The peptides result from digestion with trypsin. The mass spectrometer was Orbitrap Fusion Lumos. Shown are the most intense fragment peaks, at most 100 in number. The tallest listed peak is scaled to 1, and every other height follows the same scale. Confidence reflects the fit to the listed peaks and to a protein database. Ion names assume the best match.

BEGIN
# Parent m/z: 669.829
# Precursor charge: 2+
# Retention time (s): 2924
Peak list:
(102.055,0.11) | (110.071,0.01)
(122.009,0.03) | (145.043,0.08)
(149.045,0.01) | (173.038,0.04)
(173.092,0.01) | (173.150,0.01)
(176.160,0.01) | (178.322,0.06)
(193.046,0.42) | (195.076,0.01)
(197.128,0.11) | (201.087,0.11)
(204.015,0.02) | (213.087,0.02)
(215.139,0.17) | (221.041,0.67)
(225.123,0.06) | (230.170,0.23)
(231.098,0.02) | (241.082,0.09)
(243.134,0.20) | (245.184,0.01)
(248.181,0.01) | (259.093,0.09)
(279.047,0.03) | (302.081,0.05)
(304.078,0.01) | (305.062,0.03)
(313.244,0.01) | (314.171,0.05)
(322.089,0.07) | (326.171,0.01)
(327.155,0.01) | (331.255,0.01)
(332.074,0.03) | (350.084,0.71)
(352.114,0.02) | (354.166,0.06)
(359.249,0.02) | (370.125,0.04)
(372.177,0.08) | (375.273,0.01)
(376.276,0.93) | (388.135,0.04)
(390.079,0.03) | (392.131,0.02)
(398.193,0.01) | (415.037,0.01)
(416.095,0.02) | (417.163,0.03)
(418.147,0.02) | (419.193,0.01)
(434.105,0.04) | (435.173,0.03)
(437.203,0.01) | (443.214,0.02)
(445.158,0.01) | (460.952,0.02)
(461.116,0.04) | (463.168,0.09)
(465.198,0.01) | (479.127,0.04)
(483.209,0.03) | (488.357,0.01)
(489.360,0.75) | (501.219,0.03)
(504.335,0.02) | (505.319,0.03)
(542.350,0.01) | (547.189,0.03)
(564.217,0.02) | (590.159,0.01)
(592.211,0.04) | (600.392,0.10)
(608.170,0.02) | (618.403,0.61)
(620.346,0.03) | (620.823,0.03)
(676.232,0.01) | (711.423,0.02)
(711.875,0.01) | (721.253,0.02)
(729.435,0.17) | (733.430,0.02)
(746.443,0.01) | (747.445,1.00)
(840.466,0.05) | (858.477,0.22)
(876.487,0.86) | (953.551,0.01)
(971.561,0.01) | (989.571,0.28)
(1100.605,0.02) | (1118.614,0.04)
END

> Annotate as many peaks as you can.
376.276 -> y1 +K[+229.1629] | 489.360 -> y2 +L | 618.403 -> y3 +E | 747.445 -> y4 +E | 876.487 -> y5 +E | 989.571 -> y6 +L | 1118.614 -> y7 +E | 221.041 -> b2 +C[+45.9877]A | 350.084 -> b3 +E | 463.168 -> b4 +L | 592.211 -> b5 +E | 721.253 -> b6 +E | 359.249 -> y1-NH3 | 600.392 -> y3-H2O | 729.435 -> y4-H2O | 858.477 -> y5-H2O | 971.561 -> y6-H2O | 1100.605 -> y7-H2O | 332.074 -> b3-H2O | 445.158 -> b4-H2O | 122.009 -> a1 | 193.046 -> a2 | 322.089 -> a3 | 435.173 -> a4 | 564.217 -> a5 | 173.092 -> internal AE-CO | 201.087 -> internal AE | 215.139 -> internal EL-CO | 225.123 -> internal EL-H2O | 231.098 -> internal EE-CO | 241.082 -> internal EE-H2O | 243.134 -> internal EL | 259.093 -> internal EE | 314.171 -> internal AEL | 354.166 -> internal ELE-H2O | 370.125 -> internal EEE-H2O | 372.177 -> internal ELE | 388.135 -> internal EEE | 443.214 -> internal AELE | 501.219 -> internal ELEE | 102.055 -> immonium E | 230.170 -> whole tag

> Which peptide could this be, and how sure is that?
C[+45.9877]AELEEELK[+229.1629]
ID confidence: high

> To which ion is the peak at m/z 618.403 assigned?
The signal at m/z 618.403 is annotated y3: the last 3 residues (ELK), charge 1+.